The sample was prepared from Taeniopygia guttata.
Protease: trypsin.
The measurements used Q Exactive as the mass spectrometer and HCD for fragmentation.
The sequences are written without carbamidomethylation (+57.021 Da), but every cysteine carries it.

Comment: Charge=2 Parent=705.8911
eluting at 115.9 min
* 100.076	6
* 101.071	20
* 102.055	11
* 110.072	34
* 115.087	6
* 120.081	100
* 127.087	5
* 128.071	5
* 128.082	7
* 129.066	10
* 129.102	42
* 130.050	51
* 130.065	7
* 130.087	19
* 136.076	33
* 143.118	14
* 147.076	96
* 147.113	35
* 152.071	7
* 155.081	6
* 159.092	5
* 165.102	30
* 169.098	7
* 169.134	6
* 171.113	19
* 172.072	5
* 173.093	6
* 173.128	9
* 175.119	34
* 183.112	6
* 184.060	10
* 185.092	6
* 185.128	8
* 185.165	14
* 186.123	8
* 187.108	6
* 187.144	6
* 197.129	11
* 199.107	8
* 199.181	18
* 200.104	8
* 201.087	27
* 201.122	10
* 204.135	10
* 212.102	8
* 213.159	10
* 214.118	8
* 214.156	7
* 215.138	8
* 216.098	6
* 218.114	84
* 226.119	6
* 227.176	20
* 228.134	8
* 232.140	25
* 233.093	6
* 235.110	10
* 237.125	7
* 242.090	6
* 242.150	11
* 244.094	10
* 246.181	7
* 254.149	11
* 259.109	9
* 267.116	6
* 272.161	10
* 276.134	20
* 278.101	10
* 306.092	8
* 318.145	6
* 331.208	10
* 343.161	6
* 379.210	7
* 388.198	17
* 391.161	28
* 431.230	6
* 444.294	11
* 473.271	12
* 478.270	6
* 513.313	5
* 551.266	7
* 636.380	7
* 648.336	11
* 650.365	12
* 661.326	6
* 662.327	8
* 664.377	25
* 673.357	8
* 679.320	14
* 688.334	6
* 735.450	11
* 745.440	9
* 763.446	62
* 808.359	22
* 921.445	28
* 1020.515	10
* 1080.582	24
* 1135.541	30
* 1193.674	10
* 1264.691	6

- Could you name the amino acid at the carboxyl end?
  Glutamine (Q).

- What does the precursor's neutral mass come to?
  From (m/z − 1.00728) × 2 we get 1409.768 Da.

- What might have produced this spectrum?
  1. LGTIAAHVPYGIAQ - 99%

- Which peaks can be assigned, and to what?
  y1 (147.076), y2 (218.114), y6 (648.336), b2 (171.113), b3 (272.161), b7 (664.377), b8 (763.446), b11 (1080.582), b12 (1193.674), y1-H2O (129.066), y1-NH3 (130.050), y2-H2O (200.104), y2-NH3 (201.087), b3-H2O (254.149), b8-H2O (745.440), a2 (143.118), a7 (636.380), a8 (735.450), GIA internal (242.150), PYG internal (318.145), AAHV internal (379.210), PYGI internal (431.230), Imm-Q (101.071), Imm-H (110.072), Imm-Y (136.076)

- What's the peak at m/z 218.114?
  mz=218.114; ion=y2; description=the last 2 residues (AQ), charge 1+

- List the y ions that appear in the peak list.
  y1, y2 and y6.

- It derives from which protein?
  5'-nucleotidase, cytosolic IB (LOC100224575, H0ZSC4), residues 339 to 352.